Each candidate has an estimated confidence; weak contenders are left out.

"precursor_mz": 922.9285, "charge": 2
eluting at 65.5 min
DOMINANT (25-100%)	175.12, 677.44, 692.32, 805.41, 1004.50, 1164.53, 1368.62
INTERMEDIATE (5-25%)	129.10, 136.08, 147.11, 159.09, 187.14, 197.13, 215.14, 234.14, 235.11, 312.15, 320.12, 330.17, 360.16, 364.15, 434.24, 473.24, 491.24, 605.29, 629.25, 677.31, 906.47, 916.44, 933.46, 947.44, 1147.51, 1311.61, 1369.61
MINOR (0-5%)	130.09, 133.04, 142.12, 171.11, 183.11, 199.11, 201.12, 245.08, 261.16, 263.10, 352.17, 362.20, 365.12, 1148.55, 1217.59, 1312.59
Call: LTDFGFC(cam)AQLSNEQSK (prob. 0.99)
Modified residues: carbamidomethylation on C7
Formula: C79H121N21O28S
Matched intensity: 64%
Backbone bonds with an ion: 14 of 15
Source protein: non-specific serine/threonine protein kinase (DPMN_004239, A0A9D4MPZ4)
Species: Dreissena polymorpha
Measured neutral mass: 1843.842 Da
Order not shown by the fragments: L1-T2
Marked peaks:
147.11 → y1 +K
234.14 → y2 +S
362.20 → y3 +Q
491.24 → y4 +E
605.29 → y5 +N
692.32 → y6 +S
805.41 → y7 +L
933.46 → y8 +Q
1004.50 → y9 +A
1164.53 → y10 +C(cam)
1311.61 → y11 +F
1368.62 → y12 +G
215.14 → b2 +LT
330.17 → b3 +D
129.10 → y1-H2O
130.09 → y1-NH3
473.24 → y4-H2O
916.44 → y8-NH3
1147.51 → y10-NH3
197.13 → b2-H2O
312.15 → b3-H2O
187.14 → a2
183.11 → internal LS-H2O
201.12 → internal LS
235.11 → internal DF-CO
263.10 → internal DF
320.12 → internal DFG
352.17 → internal FGF
364.15 → internal TDF
133.04 → immonium C(cam)

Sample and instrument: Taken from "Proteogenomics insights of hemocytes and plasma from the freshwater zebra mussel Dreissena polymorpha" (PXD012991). Sample origin: Dreissena polymorpha. The sample was digested using trypsin. The spectra were recorded on Q Exactive.